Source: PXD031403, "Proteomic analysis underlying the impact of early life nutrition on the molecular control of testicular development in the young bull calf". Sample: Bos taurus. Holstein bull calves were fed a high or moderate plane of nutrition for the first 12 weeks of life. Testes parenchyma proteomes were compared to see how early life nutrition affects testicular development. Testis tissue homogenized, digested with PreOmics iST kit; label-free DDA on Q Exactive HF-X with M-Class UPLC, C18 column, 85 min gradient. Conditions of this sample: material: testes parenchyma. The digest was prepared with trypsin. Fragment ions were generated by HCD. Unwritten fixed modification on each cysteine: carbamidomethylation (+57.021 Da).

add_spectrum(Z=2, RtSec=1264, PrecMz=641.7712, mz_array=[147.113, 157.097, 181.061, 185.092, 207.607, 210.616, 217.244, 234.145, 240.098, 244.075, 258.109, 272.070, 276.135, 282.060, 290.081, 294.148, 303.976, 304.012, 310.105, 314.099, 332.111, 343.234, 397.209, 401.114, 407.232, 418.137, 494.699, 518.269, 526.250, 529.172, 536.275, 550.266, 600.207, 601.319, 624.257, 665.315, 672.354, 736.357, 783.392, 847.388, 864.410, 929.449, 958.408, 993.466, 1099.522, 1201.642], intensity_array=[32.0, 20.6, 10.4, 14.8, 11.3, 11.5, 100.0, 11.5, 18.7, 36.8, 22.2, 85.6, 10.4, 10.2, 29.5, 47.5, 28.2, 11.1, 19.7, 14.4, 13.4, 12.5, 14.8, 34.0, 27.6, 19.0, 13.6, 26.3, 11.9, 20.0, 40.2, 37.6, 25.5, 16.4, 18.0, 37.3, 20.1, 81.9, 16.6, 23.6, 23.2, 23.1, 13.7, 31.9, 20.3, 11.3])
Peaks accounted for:
147.113	y(1)
294.148	y(2)
407.232	y(3)
536.275	y(4)
665.315	y(5)
736.357	y(6)
864.410	y(7)
993.466	y(8)
290.081	b(2)
276.135	y(2)-H2O
343.234	y(3)-CH4SO
518.269	y(4)-H2O
601.319	y(5)-CH4SO
672.354	y(6)-CH4SO
847.388	y(7)-NH3
272.070	b(2)-H2O
401.114	b(3)-H2O
529.172	b(4)-H2O
600.207	b(5)-H2O
240.098	int. EQ-H2O
258.109	int. EQ
418.137	int. CEQ
Best match: ECEQAEEIM[Oxidation]K
Certainty: 0.99
Chemical formula: C50H83N13O22S2 | Precursor mass error: +4.8 ppm | Matched intensity: 58% | Organism: Bos taurus